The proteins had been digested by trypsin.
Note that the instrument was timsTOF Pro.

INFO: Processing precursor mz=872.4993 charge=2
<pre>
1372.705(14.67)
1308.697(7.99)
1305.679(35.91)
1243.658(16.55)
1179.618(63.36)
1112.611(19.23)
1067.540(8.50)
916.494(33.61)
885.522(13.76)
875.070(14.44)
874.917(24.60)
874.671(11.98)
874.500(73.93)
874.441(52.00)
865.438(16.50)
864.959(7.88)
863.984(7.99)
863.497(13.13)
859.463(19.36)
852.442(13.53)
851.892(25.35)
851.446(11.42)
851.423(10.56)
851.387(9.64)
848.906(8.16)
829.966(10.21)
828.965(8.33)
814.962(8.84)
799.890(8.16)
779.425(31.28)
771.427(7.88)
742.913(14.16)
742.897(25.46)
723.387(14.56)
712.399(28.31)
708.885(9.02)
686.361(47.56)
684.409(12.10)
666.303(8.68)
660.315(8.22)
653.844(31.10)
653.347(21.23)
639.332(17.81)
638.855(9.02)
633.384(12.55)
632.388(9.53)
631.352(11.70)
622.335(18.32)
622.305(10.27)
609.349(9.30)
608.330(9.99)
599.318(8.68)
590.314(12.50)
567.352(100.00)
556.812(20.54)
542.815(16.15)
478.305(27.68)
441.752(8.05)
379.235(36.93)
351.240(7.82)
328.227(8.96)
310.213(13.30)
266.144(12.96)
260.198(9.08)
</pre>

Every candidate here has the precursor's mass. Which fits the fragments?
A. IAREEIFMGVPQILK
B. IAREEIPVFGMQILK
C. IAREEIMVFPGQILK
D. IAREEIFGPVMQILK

The answer is D.

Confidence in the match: very strong
Peak assignments: y2+ 260.198 | y5+ 632.388 | y8+ 885.522 | b5+ 599.318 | b6+ 712.399 | b7+ 859.463 | b8+ 916.494 | b10+ 1112.611 | b10++ 556.812 | b11+ 1243.658 | b11++ 622.335 | b12++ 686.361 | b13++ 742.897 | y13-H2O++ 771.427 | a6+ 684.409 | precursor-H2O++ 863.497 | precursor-NH3++ 863.984